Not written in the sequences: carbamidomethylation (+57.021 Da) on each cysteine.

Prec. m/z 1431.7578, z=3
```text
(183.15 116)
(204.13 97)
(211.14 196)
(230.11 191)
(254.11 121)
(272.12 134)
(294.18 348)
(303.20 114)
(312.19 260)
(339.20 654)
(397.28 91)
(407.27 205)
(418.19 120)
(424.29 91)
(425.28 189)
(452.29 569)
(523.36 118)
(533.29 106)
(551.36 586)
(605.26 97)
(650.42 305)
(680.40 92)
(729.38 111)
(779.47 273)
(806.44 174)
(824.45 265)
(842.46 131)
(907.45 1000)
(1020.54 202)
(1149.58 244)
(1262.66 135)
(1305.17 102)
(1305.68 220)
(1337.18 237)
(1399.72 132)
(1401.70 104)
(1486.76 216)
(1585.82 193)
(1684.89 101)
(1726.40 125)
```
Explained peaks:
mz,ion
204.13,y(2) +GK
303.20,y(3) +V
533.29,y(5) +TE
907.45,y(8) +PNY
1020.54,y(9) +L
1149.58,y(10) +E
1262.66,y(11) +I
1399.72,y(12) +H
1486.76,y(13) +S
1585.82,y(14) +V
1684.89,y(15) +V
1337.18,y(25)++
1401.70,y(26)++ +E
1726.40,y(32)++
418.19,b(4)
729.38,b(7) +PLT
842.46,b(8) +L
1305.17,y(25)-CH4SO++
272.12,b(3)-H2O
824.45,b(8)-H2O
183.15,PL-CO internal
211.14,PL internal
230.11,TQ internal
294.18,PLT-H2O internal
312.19,PLT internal
339.20,QPL internal
425.28,PLTL internal
452.29,LPLQ internal
551.36,PLQLV internal
605.26,PNYTE internal
650.42,PLQLVV internal
1305.68,y(25)-CH4SO++ iso1
Putative peptide: STTQPLTLPLQLVVEPAAGTTM[+15.9949]SE[+14.0157]LVVSHIELPNYTEVGK
How sure: 30%
Alternative assignments: none close
Precursor neutral mass: 4292.252 Da

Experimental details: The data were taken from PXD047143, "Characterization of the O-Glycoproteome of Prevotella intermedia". The sample analysed here came from Prevotella intermedia ATCC 25611 = DSM 20706. Peptides were produced with trypsin as the protease. Which instrument? Orbitrap Fusion Lumos.